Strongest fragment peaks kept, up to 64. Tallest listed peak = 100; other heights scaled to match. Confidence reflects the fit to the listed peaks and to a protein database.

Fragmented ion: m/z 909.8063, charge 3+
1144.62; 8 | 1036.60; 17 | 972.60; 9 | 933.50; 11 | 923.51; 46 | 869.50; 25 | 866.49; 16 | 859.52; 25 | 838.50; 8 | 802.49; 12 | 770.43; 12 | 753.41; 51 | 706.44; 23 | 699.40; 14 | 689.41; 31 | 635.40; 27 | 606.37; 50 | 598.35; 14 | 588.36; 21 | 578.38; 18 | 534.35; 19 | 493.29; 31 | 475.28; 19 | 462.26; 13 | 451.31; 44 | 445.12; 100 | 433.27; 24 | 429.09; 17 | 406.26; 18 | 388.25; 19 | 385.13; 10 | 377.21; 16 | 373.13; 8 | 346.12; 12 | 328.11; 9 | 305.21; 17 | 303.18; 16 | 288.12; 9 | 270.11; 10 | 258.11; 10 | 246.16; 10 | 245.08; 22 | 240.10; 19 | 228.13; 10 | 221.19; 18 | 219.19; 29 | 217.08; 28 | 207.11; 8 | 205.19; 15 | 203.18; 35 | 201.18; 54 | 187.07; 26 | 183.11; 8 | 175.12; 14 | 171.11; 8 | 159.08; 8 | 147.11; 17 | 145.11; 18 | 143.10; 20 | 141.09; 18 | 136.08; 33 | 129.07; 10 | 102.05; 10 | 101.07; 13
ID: (itraq8)-TSIM(ox)LGLGETDEQVYATM(ox)K(itraq8)
Estimated probability: 0.99
PTMs: an iTRAQ 8-plex tag on the N-terminus, oxidation on M4, oxidation on M18 and an iTRAQ 8-plex tag on K19
Mass error: +0.1 ppm
Cleavages seen: 12 of 18
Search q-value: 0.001
Protein: Lipoyl synthase, mitochondrial (Lias, Q5XIH4)
Residues: 275-293
Observed mass: 2726.397 Da
Peak identities: 451.31 y1, 598.35 y2, 699.40 y3, 770.43 y4, 933.50 y5, 406.26 b1, 493.29 b2, 606.37 b3, 753.41 b4, 866.49 b5, 923.51 b6, 1036.60 b7, 534.35 y2-CH4SO, 635.40 y3-CH4SO, 706.44 y4-CH4SO, 377.21 y4-NH3²⁺, 869.50 y5-CH4SO, 475.28 b2-H2O, 588.36 b3-H2O, 689.41 b4-CH4SO, 802.49 b5-CH4SO, 859.52 b6-CH4SO, 972.60 b7-CH4SO, 578.38 a3, 838.50 a5, 228.13 internal GLG, 270.11 internal GET-H2O, 288.12 internal GET, 328.11 internal ETD-H2O, 346.12 internal ETD, 373.13 internal DEQ, 101.07 Q immonium, 102.05 E immonium, 136.08 Y immonium, 305.21 tag ion

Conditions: Sample species: Rattus rattus. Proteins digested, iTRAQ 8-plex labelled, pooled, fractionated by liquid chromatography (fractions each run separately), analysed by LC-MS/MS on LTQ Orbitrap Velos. Enzyme used for proteolysis: trypsin. Acquisition: HCD on LTQ Orbitrap Velos.